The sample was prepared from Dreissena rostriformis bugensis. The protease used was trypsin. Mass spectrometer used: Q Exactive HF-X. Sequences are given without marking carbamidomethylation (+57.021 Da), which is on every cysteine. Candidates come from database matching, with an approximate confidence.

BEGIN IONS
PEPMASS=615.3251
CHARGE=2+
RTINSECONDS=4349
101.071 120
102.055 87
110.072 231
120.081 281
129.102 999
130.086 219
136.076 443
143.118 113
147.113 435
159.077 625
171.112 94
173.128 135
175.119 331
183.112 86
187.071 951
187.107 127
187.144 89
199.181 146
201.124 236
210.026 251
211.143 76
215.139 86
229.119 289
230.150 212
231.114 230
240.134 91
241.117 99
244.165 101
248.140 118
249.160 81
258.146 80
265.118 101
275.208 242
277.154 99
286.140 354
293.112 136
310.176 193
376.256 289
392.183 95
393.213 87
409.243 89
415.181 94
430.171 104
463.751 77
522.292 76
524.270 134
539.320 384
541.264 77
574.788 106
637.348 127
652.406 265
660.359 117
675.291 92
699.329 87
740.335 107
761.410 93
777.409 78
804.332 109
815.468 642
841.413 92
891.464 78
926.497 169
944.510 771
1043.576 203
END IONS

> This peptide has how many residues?
Number of residues: 10.

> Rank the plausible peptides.
DAVEYLYTKK, confident

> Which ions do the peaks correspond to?
- 147.113: y1
- 275.208: y2
- 376.256: y3
- 539.320: y4
- 652.406: y5
- 815.468: y6
- 944.510: y7
- 1043.576: y8
- 522.292: y8^2+
- 187.071: b2
- 286.140: b3
- 415.181: b4
- 129.102: y1-H2O
- 130.086: y1-NH3
- 926.497: y7-H2O
- 463.751: y7-H2O^2+
- 159.077: a2
- 258.146: a3
- 143.118: int(AV-CO)
- 171.112: int(AV)
- 201.124: int(VE-CO)
- 229.119: int(VE)
- 230.150: int(TK)
- 249.160: int(YL-CO)
- 265.118: int(YT)
- 277.154: int(YL)
- 293.112: int(EY)
- 392.183: int(VEY)
- 393.213: int(YTK)
- 541.264: int(YLYT)
- 102.055: E immonium
- 136.076: Y immonium

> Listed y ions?
y1, y2, y3, y4, y5, y6, y7 and y8.

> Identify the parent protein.
15-oxoprostaglandin 13-reductase (DPMN_053644, A0A9D4CP60, Dreissena polymorpha), residues 326 to 335; number of other genes with the same peptide: 1.

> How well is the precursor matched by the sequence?
Since the calculated m/z is 615.3243, the error works out to +1.4 ppm.